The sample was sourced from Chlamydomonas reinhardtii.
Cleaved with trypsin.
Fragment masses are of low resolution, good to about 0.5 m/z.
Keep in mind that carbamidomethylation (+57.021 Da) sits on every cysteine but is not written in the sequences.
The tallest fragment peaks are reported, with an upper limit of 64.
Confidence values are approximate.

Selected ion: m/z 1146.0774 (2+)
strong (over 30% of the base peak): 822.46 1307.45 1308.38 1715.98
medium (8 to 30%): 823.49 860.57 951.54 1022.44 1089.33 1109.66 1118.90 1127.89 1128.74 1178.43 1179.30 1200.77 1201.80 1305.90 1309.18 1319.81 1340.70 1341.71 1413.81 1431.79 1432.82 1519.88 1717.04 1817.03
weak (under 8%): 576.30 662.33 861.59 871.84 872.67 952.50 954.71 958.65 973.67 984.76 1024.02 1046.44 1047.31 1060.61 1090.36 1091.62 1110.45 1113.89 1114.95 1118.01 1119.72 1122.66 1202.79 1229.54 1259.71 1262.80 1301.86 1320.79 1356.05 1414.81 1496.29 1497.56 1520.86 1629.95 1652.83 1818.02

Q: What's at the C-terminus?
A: K, lysine.

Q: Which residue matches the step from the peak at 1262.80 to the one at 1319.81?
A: The distance between the peaks is 57.01, which fits the residue mass of glycine (G), 57.02.

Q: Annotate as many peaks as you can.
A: 1715.98 y17, 860.57 y8, 1319.81 y13, 1717.04 y17 isotope, 1519.88 y15, 1817.03 y18, 1431.79 b14, 1413.81 b14-H2O, 1432.82 y14, 1818.02 y18 isotope, 662.33 y6, 973.67 y9, 1520.86 y15 isotope, 1320.79 y13 isotope, 958.65 y19++, 954.71 b9-H2O, 1629.95 b16, 1262.80 y12, 861.59 y8 isotope, 576.30 b5, 1060.61 y10

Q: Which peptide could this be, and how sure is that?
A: {"M(+15.99)EVVTPVSLGDSSLPTPAEAFK": "99%"}

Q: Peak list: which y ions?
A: y6, y8, y9, y10, y12, y13, y14, y15, y17, y18 and y19.

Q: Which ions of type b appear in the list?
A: b5, b14 and b16.